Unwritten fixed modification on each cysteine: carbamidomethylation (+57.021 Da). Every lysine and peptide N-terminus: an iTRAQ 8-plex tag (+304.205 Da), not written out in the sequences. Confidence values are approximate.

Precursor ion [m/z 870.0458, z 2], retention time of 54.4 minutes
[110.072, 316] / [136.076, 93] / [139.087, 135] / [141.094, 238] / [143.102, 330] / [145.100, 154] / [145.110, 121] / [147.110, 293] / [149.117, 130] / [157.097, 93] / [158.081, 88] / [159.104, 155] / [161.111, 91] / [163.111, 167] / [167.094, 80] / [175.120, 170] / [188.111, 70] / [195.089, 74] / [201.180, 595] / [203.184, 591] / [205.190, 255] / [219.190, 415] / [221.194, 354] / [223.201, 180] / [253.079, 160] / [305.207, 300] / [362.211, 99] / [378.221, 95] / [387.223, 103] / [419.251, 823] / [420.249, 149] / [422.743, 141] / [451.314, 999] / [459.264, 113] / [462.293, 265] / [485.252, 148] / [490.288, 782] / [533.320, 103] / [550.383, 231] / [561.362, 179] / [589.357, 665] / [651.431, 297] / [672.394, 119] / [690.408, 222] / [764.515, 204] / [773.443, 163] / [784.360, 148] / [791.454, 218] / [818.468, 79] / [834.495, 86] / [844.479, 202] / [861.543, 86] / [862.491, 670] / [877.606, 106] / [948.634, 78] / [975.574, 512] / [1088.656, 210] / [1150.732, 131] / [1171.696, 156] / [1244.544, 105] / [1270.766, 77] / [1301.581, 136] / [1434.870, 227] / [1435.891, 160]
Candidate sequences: {"NAVTTAILTVK": "99%"}
Elemental formula: C64[13C]14H139N19[15N]2O22; Theoretical neutral mass: 1738.0814 Da; Precursor mass error: -2.5 ppm; Share of listed intensity explained: 50%; Bond coverage: 10 of 10; Precursor neutral mass: 1738.077 Da; Specificity: one end was not made by the enzyme
Peaks accounted for: 387.223 = int TTAI | 419.251 = b1 | 451.314 = y1 | 462.293 = a2 | 490.288 = b2 | 550.383 = y2 | 561.362 = a3 | 589.357 = b3 | 651.431 = y3 | 672.394 = b4-H2O | 690.408 = b4 | 764.515 = y4 | 773.443 = b5-H2O | 791.454 = b5 | 834.495 = a6 | 844.479 = b6-H2O | 862.491 = b6 | 877.606 = y5 | 948.634 = y6 | 975.574 = b7 | 1088.656 = b8 | 1150.732 = y8 | 1171.696 = b9-H2O | 1270.766 = b10-H2O

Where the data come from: Species of origin: Sus scrofa domesticus. Cleavage enzyme: trypsin. Mass spectrometer: Orbitrap Fusion. Fragmentation method: HCD.